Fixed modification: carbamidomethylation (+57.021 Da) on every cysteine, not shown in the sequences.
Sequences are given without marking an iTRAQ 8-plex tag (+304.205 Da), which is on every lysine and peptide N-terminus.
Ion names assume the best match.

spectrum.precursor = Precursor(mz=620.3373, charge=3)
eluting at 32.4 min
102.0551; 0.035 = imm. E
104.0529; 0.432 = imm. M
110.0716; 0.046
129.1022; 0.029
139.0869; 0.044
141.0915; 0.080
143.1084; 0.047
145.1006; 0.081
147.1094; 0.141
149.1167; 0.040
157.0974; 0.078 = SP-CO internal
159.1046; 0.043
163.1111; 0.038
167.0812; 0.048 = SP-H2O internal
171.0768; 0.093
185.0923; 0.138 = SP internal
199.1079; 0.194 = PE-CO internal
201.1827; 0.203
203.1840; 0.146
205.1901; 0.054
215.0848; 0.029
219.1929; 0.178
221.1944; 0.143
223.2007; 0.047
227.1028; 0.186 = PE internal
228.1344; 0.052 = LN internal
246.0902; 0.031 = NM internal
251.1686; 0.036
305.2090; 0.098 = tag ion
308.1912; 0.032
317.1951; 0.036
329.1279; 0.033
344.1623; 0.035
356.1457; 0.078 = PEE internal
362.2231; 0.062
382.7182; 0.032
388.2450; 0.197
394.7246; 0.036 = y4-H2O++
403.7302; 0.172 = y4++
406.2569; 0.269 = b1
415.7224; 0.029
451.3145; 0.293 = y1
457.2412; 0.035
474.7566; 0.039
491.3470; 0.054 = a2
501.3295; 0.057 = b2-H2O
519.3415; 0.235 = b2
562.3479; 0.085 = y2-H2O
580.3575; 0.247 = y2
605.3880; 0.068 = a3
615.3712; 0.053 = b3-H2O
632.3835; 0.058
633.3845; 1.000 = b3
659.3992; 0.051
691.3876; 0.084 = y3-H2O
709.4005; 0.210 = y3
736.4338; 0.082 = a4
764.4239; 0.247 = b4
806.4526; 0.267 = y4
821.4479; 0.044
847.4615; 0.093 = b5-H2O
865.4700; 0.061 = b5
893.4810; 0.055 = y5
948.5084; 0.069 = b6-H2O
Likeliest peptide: TLNMTTSPEEK, 99%
Modifications: only the fixed ones | Precursor mass error: -3.6 ppm | Intensity explained: 70% | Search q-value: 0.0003 | Neutral mass: 1857.990 Da | Residues whose order the peaks leave open: none

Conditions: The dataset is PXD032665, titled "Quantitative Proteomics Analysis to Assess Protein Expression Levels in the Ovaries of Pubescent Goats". The sample was obtained from Capra hircus. The sample: strain: Anhui white goat; material: ovary; itraq mix: prepubertal and pubertal ovaries. Digestion protease: trypsin. Spectrometer: Q Exactive HF.